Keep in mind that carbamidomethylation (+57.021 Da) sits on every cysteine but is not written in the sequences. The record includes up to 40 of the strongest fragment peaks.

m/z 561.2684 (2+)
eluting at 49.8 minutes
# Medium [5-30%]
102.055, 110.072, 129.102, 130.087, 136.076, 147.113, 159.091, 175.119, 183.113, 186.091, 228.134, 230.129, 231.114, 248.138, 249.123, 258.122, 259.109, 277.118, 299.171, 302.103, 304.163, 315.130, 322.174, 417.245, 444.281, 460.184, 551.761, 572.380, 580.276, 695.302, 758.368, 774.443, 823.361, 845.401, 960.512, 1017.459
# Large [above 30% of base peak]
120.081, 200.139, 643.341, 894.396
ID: NLAQDEFER [fairly high]
Modifications: none
Formula: C47H72N14O18
Theoretical neutral mass: 1120.5149 Da
Precursor mass error: +6.5 ppm
Intensity explained: 40%
Order not fixed by the main ion series: N1-L2, E6-F7
Marked peaks: 175.119 = y1; 304.163 = y2; 580.276 = y4; 695.302 = y5; 823.361 = y6; 894.396 = y7; 228.134 = b2; 299.171 = b3; 200.139 = a2; 315.130 = internal AQD; 102.055 = immonium E; 120.081 = immonium F

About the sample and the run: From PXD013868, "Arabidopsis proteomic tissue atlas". organism=Arabidopsis thaliana. Conditions of this sample: strain: Columbia-0; genotype: wild type. The protease used was trypsin. Setup: Q Exactive HF, HCD.